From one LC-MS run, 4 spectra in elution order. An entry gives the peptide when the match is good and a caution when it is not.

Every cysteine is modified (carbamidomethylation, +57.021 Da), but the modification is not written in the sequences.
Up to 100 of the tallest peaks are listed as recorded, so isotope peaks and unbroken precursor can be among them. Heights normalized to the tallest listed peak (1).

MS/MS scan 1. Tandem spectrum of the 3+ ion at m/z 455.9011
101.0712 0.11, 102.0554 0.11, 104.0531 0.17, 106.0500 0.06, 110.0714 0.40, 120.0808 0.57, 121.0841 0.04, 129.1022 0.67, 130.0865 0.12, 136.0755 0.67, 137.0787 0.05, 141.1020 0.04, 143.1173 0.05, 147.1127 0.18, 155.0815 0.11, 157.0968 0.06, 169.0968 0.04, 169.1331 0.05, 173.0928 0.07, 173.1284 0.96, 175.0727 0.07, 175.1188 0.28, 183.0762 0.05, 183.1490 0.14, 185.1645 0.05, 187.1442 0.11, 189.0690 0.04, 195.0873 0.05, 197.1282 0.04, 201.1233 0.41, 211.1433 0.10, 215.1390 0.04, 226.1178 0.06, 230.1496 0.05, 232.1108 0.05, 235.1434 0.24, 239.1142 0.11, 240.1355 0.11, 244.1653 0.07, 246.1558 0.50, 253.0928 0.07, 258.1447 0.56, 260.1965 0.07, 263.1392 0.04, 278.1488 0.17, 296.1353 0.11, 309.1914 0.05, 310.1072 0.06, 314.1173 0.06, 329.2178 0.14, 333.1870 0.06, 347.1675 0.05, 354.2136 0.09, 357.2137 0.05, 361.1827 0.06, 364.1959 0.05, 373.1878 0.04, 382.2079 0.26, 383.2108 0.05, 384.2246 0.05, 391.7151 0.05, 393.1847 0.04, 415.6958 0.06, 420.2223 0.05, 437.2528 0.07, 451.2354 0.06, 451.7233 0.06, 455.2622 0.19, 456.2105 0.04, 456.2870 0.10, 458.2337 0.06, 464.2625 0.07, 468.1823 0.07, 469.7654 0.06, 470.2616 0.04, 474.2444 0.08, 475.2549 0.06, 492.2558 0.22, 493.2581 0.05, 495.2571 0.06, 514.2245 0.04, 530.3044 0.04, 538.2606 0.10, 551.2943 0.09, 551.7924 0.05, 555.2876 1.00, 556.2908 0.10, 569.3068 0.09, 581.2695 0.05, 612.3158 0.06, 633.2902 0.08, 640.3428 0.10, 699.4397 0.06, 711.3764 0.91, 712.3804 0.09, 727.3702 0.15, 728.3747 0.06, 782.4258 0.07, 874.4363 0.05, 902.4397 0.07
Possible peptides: {"HTGPVFSAGHDLK": "confident, 99%"}
Calculated monoisotopic mass: 1364.6837 Da; Intensity explained: 32%; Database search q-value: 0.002; Observed mass: 1364.681 Da
Peak labels:
147.1127	y(1)
260.1965	y(2)
569.3068	y(5)
640.3428	y(6)
727.3702	y(7)
364.1959	y(7)^2
874.4363	y(8)
239.1142	b(2)
296.1353	b(3)
393.1847	b(4)
492.2558	b(5)
129.1022	y(1)-18
130.0865	y(1)-17
357.2137	y(3)-18
495.2571	y(4)-17
551.2943	y(5)-18
555.2876	y(11)-18^2
474.2444	b(5)-18
464.2625	a(5)
110.0714	Imm-H
120.0808	Imm-F
121.0841	Imm-F isotope
493.2581	b(5) isotope
728.3747	y(7) isotope

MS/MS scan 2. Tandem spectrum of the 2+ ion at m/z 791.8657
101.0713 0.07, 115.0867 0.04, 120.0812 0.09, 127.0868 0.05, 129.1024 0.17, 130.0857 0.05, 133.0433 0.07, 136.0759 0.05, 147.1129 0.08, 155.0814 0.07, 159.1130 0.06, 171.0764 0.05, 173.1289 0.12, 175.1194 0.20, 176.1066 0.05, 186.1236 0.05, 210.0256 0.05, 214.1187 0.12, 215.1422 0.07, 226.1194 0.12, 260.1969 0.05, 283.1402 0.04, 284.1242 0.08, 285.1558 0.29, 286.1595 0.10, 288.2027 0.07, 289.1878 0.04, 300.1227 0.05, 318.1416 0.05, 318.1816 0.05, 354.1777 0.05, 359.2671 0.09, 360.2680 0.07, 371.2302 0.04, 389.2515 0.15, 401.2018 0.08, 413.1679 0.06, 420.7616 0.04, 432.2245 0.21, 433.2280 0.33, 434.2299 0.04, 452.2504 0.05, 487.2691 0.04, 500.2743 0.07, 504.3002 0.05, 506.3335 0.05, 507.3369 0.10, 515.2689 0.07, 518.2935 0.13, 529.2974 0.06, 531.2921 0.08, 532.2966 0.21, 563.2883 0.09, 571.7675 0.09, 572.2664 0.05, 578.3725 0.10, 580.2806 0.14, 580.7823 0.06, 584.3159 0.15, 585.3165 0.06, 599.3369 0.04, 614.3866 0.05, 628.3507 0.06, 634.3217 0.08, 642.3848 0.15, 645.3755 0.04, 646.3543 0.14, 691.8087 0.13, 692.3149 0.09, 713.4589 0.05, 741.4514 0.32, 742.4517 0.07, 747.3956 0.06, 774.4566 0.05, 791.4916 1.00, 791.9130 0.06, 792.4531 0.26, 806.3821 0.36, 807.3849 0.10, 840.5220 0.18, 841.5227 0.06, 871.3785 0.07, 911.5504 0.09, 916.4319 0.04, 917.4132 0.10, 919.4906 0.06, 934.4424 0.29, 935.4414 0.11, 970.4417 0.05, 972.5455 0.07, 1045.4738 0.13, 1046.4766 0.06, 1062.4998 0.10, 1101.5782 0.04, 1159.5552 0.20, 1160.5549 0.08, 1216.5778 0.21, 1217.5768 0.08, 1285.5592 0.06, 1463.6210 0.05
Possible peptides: not identified
Observed mass: 1581.717 Da

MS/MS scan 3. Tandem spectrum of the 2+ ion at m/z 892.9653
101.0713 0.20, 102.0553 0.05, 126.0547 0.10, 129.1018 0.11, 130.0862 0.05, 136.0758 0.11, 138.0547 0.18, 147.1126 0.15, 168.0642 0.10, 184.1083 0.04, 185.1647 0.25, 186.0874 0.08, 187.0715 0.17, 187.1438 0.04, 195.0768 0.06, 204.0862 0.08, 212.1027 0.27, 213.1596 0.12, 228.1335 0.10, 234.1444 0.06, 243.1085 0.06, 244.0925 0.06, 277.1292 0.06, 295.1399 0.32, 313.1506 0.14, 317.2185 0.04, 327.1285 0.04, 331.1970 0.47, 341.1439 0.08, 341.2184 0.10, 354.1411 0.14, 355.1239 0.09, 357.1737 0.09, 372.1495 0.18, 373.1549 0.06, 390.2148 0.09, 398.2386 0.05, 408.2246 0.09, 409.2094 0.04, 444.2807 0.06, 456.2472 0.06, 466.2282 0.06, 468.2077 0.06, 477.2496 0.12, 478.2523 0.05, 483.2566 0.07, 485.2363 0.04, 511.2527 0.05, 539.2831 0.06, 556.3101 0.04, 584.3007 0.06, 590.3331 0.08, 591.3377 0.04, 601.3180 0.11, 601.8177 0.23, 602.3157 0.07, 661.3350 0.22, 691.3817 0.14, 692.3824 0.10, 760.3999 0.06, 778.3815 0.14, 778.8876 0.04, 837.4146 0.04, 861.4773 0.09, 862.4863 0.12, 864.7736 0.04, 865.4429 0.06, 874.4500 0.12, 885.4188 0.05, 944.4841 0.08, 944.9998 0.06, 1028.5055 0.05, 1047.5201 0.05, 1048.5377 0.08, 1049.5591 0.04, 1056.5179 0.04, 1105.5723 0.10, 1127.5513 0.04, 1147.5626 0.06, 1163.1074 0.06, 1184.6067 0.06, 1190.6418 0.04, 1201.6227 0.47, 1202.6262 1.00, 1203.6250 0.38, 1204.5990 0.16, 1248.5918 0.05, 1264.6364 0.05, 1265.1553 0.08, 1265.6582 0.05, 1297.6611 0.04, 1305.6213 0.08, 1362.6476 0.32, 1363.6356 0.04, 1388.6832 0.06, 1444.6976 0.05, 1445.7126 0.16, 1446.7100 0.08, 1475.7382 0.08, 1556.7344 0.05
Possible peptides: no peptide assigned
Observed mass: 1783.916 Da

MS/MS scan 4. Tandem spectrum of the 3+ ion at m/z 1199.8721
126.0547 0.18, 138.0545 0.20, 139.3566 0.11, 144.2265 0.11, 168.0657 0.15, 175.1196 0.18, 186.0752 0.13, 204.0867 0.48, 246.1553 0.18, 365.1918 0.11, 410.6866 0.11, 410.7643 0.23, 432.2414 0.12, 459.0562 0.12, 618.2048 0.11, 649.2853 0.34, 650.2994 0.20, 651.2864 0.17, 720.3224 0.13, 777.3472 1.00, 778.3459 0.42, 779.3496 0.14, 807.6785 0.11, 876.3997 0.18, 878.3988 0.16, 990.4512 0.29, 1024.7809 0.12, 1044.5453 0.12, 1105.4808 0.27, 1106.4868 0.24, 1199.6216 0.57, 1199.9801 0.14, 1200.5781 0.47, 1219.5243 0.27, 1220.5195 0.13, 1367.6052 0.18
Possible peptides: {"TTQM[Oxidation]AIDTGKPLWSSEDYSTFNDNVGAGCWAR isolated at M+3": "leaning, 75%", "TTQMAIDTGKP[Oxidation]LWSSEDYSTFNDNVGAGCWAR isolated at M+3": "doubtful, 5%"}
These differ only in where the modification sits.
Observed mass: 3596.594 Da (M+3 peak)
Peak labels for the first candidate:
175.1196	y(1)
246.1553	y(2)
432.2414	y(3)
649.2853	y(5)
720.3224	y(6)
876.3997	y(8)
990.4512	y(9)
1105.4808	y(10)
1219.5243	y(11)
777.3472	b(7)
878.3988	b(8)
778.3459	b(7) isotope
779.3496	b(7) 2nd isotope
1106.4868	y(10) isotope
1220.5195	y(11) isotope

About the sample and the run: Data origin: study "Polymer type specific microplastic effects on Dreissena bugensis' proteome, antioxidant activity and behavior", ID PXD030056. Taxon: Dreissena rostriformis bugensis. Sample conditions: material: digestive gland. Enzyme: trypsin. Mass spectrometer: Q Exactive HF-X.